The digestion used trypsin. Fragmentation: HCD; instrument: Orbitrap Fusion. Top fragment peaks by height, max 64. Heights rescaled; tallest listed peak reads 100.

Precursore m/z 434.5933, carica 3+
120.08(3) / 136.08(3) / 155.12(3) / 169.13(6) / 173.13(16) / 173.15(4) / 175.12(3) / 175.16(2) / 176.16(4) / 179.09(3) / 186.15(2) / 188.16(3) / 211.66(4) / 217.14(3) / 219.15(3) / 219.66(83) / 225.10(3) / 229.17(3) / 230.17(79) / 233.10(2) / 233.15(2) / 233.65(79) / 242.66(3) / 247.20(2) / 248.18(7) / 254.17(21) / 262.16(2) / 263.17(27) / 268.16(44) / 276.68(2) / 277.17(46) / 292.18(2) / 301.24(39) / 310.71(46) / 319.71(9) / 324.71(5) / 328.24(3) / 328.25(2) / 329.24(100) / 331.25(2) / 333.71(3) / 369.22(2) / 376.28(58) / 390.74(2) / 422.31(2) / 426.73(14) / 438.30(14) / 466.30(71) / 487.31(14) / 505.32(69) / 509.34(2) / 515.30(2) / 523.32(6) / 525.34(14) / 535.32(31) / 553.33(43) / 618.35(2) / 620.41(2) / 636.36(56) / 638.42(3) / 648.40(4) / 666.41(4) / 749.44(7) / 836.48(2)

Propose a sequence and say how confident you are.
[TMT6plex]-VHSLMEK[TMT6plex]
Assignment confidence: 0.99
Other contenders: n/a

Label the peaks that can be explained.
y1	376.28
y2	505.32
y3	636.36
y4	749.44
y5	836.48
b1	329.24
b2	466.30
b2++	233.65
b3	553.33
b3++	277.17
b4	666.41
b4++	333.71
y2-H2O	487.31
y3-H2O	618.35
b3-H2O	535.32
b3-H2O++	268.16
b4-H2O	648.40
b4-H2O++	324.71
a1	301.24
a2	438.30
a3	525.34
a4	638.42
internal-HS	225.10
tag ion	230.17